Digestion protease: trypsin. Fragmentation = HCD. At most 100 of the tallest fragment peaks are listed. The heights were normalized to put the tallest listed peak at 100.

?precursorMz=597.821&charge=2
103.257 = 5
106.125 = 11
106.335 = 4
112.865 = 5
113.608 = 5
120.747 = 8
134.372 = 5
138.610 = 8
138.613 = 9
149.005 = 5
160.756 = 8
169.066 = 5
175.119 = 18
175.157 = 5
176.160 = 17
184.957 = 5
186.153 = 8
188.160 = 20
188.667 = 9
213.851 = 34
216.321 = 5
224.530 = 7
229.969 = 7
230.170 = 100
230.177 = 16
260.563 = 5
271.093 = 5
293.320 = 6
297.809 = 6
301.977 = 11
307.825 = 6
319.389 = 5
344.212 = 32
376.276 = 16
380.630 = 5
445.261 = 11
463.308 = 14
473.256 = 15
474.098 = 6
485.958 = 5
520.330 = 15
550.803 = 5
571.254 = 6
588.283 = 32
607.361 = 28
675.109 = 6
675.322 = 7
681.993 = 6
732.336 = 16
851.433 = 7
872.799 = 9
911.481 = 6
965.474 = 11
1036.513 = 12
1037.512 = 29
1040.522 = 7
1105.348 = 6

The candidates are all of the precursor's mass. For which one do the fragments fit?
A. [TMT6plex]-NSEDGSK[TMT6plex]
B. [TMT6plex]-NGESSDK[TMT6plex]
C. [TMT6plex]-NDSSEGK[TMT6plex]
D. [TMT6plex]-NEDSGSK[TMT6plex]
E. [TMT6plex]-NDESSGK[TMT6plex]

D, namely [TMT6plex]-NEDSGSK[TMT6plex].

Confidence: high, 99%
Labelled peaks: 230.170 (tag ion); 588.283 (b3); 344.212 (b1); 607.361 (y4); 376.276 (y1); 732.336 (b5); 520.330 (y3); 473.256 (b2); 463.308 (y2); 445.261 (a2); 851.433 (y6); 675.322 (b4); 571.254 (b3-NH3)